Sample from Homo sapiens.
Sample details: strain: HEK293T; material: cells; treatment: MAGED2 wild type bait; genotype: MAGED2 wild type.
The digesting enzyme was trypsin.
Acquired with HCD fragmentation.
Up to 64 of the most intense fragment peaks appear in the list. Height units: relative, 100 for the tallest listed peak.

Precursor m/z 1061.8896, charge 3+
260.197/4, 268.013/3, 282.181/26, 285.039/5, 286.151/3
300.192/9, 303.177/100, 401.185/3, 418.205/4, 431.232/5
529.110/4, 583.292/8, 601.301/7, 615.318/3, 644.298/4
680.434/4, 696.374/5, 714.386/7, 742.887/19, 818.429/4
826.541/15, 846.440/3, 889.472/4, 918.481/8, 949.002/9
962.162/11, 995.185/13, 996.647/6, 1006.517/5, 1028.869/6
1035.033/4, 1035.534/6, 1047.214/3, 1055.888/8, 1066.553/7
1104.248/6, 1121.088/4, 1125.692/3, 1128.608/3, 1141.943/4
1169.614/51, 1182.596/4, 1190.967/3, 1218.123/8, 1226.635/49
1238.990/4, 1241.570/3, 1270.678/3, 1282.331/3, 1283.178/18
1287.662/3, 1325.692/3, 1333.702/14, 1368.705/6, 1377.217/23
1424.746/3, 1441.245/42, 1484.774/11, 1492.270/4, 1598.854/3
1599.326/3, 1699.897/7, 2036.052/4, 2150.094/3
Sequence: VTVMSTINPTKDLLADLIGC(cam)QRLPEDQR (99%)
Formula: C135H231N39O45S2
Share of listed intensity explained: 76%
Species: Homo sapiens
Precursor neutral mass: 3182.647 Da
Order not fixed by the main ion series: T10-K11, L13-D16, L17-L23, P24-E25, Q27-R28
Fragment assignments:
282.181 b3-H2O+
286.151 y2-NH3+
300.192 b3+
303.177 y2+
418.205 y3+
431.232 b4+
644.298 y5+
714.386 b7-H2O+
742.887 y12++
846.440 b8+
949.002 y16++
962.162 y25+++
995.185 y26+++
1006.517 y17++
1028.869 y27+++
1055.888 prec-H2O+++
1121.088 y19++
1169.614 y20++
1218.123 y21-NH3++
1226.635 y21++
1241.570 y10-NH3+
1270.678 b23++
1283.178 y22++
1287.662 b12+
1333.702 y23++
1368.705 y24-NH3++
1377.217 y24++
1441.245 b26++
1484.774 y12+
1492.270 y26++
1699.897 b16+